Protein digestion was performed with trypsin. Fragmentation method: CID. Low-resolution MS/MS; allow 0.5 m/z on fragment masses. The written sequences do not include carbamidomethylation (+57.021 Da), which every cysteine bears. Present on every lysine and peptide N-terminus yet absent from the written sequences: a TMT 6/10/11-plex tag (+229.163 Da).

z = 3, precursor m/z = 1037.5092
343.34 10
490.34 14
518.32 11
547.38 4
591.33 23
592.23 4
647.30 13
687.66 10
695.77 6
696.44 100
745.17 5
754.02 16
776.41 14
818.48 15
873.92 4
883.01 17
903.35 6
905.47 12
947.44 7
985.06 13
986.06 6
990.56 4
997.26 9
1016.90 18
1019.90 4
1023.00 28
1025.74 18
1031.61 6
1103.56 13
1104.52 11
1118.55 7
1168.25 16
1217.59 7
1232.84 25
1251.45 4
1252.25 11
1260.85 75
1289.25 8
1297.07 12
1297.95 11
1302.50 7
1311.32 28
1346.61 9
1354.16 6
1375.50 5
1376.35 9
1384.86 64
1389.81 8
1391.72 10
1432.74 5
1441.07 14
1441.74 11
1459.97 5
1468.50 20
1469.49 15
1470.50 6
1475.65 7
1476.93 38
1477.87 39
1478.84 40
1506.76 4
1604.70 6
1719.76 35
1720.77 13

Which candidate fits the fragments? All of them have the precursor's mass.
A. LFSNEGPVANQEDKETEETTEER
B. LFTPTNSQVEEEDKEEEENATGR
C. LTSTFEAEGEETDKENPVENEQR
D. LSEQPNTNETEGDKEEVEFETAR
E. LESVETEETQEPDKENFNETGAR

B
Matched b and y fragment ions: 7 for A, 34 for B, 4 for C, 6 for D and 9 for E.

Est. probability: 99%
Fragment ions:
- y5, 518.32
- y6, 647.30
- y7, 776.41
- y8, 905.47
- y10, 1391.72
- y10++, 696.44
- y11, 1506.76
- y11++, 754.02
- y12++, 818.48
- y13++, 883.01
- y14++, 947.44
- y15++, 997.26
- y20++, 1260.85
- y21++, 1311.32
- y22++, 1384.86
- b1, 343.34
- b2, 490.34
- b3, 591.33
- b6, 903.35
- b7, 990.56
- b8, 1118.55
- b9, 1217.59
- b10, 1346.61
- b11, 1475.65
- b12, 1604.70
- b13, 1719.76
- b15++, 1103.56
- b16++, 1168.25
- b17++, 1232.84
- b18++, 1297.07
- b19++, 1354.16
- b20++, 1389.81
- b22++, 1468.50
- y13-H2O++, 873.92
- precursor-H2O+++, 1031.61
- b3 iso1, 592.23
- b13 iso1, 1720.77